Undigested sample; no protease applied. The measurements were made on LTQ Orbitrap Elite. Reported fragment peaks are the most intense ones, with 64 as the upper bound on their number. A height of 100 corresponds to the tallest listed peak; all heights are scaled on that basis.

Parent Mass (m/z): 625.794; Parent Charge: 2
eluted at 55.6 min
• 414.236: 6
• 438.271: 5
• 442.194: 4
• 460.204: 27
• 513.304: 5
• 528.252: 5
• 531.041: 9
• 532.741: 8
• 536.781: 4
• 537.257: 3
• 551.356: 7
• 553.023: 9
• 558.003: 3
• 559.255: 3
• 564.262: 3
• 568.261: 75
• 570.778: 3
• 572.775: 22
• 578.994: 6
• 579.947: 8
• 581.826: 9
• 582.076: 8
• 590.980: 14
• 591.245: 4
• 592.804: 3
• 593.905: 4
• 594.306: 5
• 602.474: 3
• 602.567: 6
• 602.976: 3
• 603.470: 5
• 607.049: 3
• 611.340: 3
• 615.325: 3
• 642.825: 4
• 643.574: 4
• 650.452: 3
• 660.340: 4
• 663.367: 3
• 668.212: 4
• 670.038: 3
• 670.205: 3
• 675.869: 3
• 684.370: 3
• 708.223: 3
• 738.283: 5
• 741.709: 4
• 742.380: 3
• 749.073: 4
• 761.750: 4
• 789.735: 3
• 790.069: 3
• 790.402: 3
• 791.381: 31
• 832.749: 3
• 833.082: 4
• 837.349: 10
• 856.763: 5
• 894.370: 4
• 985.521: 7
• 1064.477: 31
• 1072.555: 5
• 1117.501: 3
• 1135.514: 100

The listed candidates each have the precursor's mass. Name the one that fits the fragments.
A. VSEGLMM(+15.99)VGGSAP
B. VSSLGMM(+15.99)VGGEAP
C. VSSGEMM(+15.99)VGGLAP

The answer is C.

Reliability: 98%
Assigned peaks: 414.236 y5, 442.194 b5-H2O, 460.204 b5, 513.304 y6, 591.245 b6, 660.340 y7, 738.283 b7, 791.381 y8, 837.349 b8, 894.370 b9, 1064.477 b11, 1117.501 b12-H2O, 1135.514 b12